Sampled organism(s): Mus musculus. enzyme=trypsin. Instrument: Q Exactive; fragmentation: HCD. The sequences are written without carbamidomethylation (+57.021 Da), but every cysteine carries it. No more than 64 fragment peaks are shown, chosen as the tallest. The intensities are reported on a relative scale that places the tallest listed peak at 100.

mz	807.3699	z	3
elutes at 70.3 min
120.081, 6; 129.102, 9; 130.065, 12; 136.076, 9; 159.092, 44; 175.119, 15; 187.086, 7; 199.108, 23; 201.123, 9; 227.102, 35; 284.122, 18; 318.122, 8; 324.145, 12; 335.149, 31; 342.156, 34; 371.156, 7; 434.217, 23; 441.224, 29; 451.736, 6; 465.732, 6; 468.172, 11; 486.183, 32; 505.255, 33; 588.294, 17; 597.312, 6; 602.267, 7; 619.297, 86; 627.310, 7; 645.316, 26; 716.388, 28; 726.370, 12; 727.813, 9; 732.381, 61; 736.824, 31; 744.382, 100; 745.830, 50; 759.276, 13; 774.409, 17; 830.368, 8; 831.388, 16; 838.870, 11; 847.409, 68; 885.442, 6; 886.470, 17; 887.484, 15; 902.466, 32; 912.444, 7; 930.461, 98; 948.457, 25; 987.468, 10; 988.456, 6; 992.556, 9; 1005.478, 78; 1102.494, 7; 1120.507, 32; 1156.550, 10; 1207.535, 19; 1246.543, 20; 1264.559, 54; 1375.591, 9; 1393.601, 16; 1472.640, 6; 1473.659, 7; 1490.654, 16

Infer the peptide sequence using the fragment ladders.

A precursor at m/z 807.3699 with charge 3+ means a neutral mass of 2419.088 Da.

For the y series, read from the C-terminus and start from water plus a proton (19.018):
y1 175.119: +156.101 = R
y2 335.149: +160.030 = C(+57.02)
y3 434.217: +99.068 = V
y4 505.255: +71.038 = A
y5 619.297: +114.042 = N
y6 732.381: +113.084 = L/I
y7 847.409: +115.028 = D
y8 948.457: +101.048 = T
y9 1005.478: +57.021 = G
y10 1120.507: +115.029 = D
y11 1207.535: +87.028 = S
y12 1264.559: +57.024 = G
y13 1393.601: +129.042 = E
y14 1490.654: +97.053 = P
Delta mass, final y ion to intact peptide (MH+): 929.44 = an unresolved gap

b series | from N-terminus | start H+ (1.007):
b(n) 342.156: +341.149 = an unresolved gap
b(n) 441.224: +99.068 = V
b(n) 588.294: +147.070 = F
b(n) 645.316: +57.022 = G
b(n) 744.382: +99.066 = V
b(n) 930.461: +186.079 = W
b(n) 1156.550: +226.089 = possibly E + P

These singly charged ions give only part of the sequence: [341.149 Da]VFGVWPEGSDGTDLNAVCR. Any L could be I.

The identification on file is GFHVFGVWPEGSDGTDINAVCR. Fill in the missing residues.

341.149 Da is GFH, whose residues add up to 341.149.
Peptide mass: 2419.102 Da (calculated).

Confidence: very high, 99%
Fragment ions: 120.08: immonium F, 159.09: immonium W, 175.12: y1, 187.09: b2-18, 199.11: PE-28 internal, 227.10: PE internal, 284.12: PEG internal, 318.12: y2-17, 324.15: b3-18, 335.15: y2, 342.16: b3, 371.16: PEGS internal, 434.22: y3, 441.22: b4, 465.73: b8^2+, 486.18: PEGSD internal, 505.26: y4, 588.29: b5, 602.27: y5-17, 619.30: y5, 627.31: b6-18, 645.32: b6, 716.39: a7, 726.37: b7-18, 732.38: y6, 744.38: b7, 745.83: y14^2+, 838.87: y15^2+, 847.41: y7, 902.47: a8, 912.44: b8-18, 930.46: b8, 948.46: y8, 987.47: y9-18, 988.46: y9-17, 1005.48: y9, 1102.49: y10-18, 1120.51: y10, 1156.55: b10, 1207.54: y11, 1246.54: y12-18, 1264.56: y12, 1375.59: y13-18, 1393.60: y13, 1490.65: y14